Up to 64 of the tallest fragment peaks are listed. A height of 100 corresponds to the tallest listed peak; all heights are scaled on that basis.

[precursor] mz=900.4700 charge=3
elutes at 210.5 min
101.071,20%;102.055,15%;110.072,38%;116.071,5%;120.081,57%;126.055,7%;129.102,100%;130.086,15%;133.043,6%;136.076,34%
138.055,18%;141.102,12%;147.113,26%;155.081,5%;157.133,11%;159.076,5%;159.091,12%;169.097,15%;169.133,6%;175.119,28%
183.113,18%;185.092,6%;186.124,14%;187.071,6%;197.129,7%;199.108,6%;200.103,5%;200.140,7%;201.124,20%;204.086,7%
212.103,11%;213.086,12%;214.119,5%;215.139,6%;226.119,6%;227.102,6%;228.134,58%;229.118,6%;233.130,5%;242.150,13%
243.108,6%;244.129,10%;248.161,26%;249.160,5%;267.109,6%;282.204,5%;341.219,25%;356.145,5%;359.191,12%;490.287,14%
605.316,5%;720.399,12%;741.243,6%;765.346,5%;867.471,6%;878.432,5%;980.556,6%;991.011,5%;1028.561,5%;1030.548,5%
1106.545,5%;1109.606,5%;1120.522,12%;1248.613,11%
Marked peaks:
ion	m/z
Imm-Q	101.071
Imm-E	102.055
Imm-H	110.072
y2-NH3 2+	116.071
Imm-F	120.081
y1-H2O	129.102
y1-NH3	130.086
Imm-C(cam)	133.043
y1	147.113
a2	200.140
b2	228.134
y2	248.161
b3	341.219
y3-H2O	359.191
y4	490.287
y5	605.316
b6	720.399
y6	765.346
b7	867.471
y7	878.432
b8	980.556
y9	1120.522
What it could be:
- LNLLHEFLQTEIKNQLC[Carbamidomethyl]DLETK: almost certain
Mods: carbamidomethylation on C17
Chemical formula: C119H195N31O38S
Calculated mass: 2698.4000 Da
Precursor error: -4.4 ppm
Source protein: DNA (cytosine-5)-methyltransferase 1 (DNMT1, P26358)
Neutral mass: 2698.388 Da
Residues the ladder does not order: L1-N2, L4-E6, Q9-K13, N14-Q15, L19-E20

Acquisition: The biological material was derived from Homo sapiens. Conditions of this sample: material: peripheral blood mononuclear cells; treatment: untreated control; extract: nuclear proteins; method: Q Exactive LC-MS/MS. Peptides were produced with trypsin as the protease. MS/MS fragmentation: HCD.